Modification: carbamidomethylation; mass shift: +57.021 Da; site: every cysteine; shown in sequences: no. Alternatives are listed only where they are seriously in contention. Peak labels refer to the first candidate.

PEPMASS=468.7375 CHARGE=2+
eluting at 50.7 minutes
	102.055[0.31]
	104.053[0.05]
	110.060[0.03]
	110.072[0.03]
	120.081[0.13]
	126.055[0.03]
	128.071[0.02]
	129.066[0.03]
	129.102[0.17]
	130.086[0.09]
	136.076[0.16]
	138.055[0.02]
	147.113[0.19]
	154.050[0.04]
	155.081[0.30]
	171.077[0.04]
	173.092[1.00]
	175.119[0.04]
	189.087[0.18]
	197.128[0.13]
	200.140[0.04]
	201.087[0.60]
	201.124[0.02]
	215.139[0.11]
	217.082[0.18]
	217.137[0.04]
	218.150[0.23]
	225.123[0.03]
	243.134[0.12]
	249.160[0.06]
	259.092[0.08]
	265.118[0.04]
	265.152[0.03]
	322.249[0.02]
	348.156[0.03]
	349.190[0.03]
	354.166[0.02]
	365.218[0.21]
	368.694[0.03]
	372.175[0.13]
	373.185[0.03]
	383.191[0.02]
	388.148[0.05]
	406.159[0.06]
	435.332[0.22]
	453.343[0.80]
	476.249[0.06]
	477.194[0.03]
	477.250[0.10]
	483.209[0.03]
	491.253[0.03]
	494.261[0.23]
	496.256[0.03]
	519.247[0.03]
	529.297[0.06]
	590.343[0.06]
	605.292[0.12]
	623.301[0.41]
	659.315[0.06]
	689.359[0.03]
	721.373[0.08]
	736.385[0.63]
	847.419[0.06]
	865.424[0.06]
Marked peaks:
* 147.11 = y1 +K
* 218.15 = y2 +A
* 365.22 = y3 +F
* 494.26 = y4 +E
* 623.30 = y5 +E
* 736.39 = y6 +I
* 368.69 = y6²⁺
* 865.42 = y7 +E
* 201.09 = b2 +AE
* 129.10 = y1-H2O
* 130.09 = y1-NH3
* 200.14 = y2-H2O
* 201.12 = y2-NH3
* 476.25 = y4-H2O
* 605.29 = y5-H2O
* 847.42 = y7-H2O
* 173.09 = a2
* 215.14 = internal EI-CO
* 225.12 = internal EI-H2O
* 243.13 = internal EI
* 259.09 = internal EE
* 348.16 = internal EFA
* 354.17 = internal EIE-H2O
* 372.18 = internal EIE
* 388.15 = internal EEF-H2O
* 406.16 = internal EEF
* 477.19 = internal EEFA
* 519.25 = internal IEEF
* 102.06 = immonium E
* 120.08 = immonium F
Hits:
#1 AEIEEFAK: 99%
Mods: none | Molecular formula: C42H65N9O15 | Theoretical neutral mass: 935.4600 Da | Explained intensity: 63% | Bond coverage: 7 of 7 | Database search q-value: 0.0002 | Order taken from the database: none

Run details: enzyme=trypsin. Precursors were fragmented using HCD; instrument: Q Exactive HF.